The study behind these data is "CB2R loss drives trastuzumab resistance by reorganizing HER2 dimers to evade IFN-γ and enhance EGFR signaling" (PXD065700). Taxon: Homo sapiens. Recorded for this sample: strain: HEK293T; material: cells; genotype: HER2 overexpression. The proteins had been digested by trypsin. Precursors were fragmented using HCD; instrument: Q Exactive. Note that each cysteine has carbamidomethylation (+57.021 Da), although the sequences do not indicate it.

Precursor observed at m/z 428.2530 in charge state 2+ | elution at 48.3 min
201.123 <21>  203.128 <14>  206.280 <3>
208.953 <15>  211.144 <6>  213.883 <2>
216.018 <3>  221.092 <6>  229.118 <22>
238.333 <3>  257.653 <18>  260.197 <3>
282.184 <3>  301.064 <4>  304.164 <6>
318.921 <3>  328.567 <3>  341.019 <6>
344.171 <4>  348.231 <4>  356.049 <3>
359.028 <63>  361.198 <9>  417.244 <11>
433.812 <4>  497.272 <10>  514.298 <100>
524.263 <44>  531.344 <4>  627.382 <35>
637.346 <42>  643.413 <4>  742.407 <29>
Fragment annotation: 514.298 = y4, 627.382 = y5, 742.407 = y6, 229.118 = b2, 201.123 = a2, 257.653 = y4^2+, 417.244 = y3, 497.272 = y4-17, 211.144 = int(LP), 304.164 = y2
Peptide matches: {"LDLPIER": "secure"}
Molecular formula: C38H66N10O12 | Mass error: +6.2 ppm | Backbone bonds with an ion: 5 of 6 | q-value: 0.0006 | Precursor neutral mass: 854.491 Da